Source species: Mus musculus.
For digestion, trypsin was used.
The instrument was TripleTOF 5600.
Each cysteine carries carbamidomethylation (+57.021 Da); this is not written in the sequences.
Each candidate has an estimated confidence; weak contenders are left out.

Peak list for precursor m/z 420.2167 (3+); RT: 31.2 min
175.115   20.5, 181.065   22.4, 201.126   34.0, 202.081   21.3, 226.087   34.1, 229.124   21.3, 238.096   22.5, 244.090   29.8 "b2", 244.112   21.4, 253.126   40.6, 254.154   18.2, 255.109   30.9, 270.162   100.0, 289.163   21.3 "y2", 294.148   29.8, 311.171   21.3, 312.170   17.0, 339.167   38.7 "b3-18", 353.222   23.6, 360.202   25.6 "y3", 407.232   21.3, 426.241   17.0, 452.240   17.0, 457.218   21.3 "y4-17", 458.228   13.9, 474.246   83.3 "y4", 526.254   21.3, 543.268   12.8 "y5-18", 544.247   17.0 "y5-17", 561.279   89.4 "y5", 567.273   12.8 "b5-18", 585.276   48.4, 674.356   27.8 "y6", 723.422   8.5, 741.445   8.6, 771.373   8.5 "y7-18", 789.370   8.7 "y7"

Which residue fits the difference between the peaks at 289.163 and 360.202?
Gap: 71.039 | Match: alanine (A) | Residue mass: 71.037

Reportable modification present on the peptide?
No, none.

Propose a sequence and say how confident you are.
ENIIDLSNANR - 99%